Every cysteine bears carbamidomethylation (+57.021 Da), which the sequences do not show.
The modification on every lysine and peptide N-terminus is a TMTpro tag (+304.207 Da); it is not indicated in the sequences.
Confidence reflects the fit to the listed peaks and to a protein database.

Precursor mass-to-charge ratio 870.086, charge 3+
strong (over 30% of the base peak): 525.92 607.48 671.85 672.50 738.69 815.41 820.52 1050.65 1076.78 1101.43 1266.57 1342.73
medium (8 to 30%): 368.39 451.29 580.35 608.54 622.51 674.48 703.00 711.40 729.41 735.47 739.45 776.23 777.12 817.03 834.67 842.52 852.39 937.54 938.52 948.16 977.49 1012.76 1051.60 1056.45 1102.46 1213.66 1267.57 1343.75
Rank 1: FVAISDLYEPIDDGCESQVF
ID confidence: fairly high
Monoisotopic mass: 2607.2375 Da
Protein match: Rab GDP dissociation inhibitor alpha (GDI1, P31150)
Protein's organism: Homo sapiens
Measured neutral mass: 2607.236 Da
Fragment matches: 1056.45 y9, 1266.57 y11, 622.51 b3, 735.47 b4, 368.39 b4++, 937.54 b6, 1050.65 b7, 525.92 b7++, 1213.66 b8, 607.48 b8++, 1342.73 b9, 671.85 b9++, 777.12 b11++, 834.67 b12++, 711.40 b10-H2O++, 938.52 b6 isotope, 1051.60 b7 isotope, 1267.57 y11 isotope, 1343.75 b9 isotope

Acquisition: Organism: Homo sapiens. Sample conditions: material: retina (macular punch inferior to fovea); mixed in multiplex: post-mortem interval 12 h and 18 h, 7 donors; fraction: high pH fraction 23% acetonitrile. The peptides result from digestion with trypsin. For these measurements the instrument was Orbitrap Eclipse and fragmentation was done by CID. Fragment masses are of low resolution, good to about 0.5 m/z.